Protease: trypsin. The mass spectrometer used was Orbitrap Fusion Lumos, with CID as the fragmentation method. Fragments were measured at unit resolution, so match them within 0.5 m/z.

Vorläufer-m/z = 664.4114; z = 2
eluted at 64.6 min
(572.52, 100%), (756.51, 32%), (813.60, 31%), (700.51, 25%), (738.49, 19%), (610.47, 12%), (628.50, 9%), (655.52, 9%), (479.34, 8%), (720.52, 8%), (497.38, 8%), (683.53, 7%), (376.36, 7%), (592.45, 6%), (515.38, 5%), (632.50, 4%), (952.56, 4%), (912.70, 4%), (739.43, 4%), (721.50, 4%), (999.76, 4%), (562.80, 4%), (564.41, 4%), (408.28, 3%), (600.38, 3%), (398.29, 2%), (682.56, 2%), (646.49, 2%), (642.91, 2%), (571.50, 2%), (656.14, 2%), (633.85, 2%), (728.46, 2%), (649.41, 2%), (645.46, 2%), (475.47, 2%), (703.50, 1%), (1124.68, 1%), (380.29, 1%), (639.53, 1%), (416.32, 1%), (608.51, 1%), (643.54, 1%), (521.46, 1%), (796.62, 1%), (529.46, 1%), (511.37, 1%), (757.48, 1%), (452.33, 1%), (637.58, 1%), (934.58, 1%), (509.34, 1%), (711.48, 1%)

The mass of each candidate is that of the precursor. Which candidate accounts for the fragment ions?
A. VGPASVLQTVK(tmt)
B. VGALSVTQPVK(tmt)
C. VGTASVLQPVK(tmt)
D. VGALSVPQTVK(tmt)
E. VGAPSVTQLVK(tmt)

VGTASVLQPVK(tmt) (C). Matching b and y ions: 4 for A, 7 for B, 12 for C, 3 for D and 4 for E.

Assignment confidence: confident, 99%
Peaks accounted for:
y3 572.52
b8 756.51
y5 813.60
y4 700.51
b8-H2O 738.49
b7-H2O 610.47
b7 628.50
p-H2O++ 655.52
b6-H2O 497.38
y4-NH3 683.53
y1 376.36
b6 515.38
b10 952.56
y6 912.70
y7 999.76
a7 600.38
b5-H2O 398.29
y4-H2O 682.56
y2 475.47
b5 416.32
b8 isotope 757.48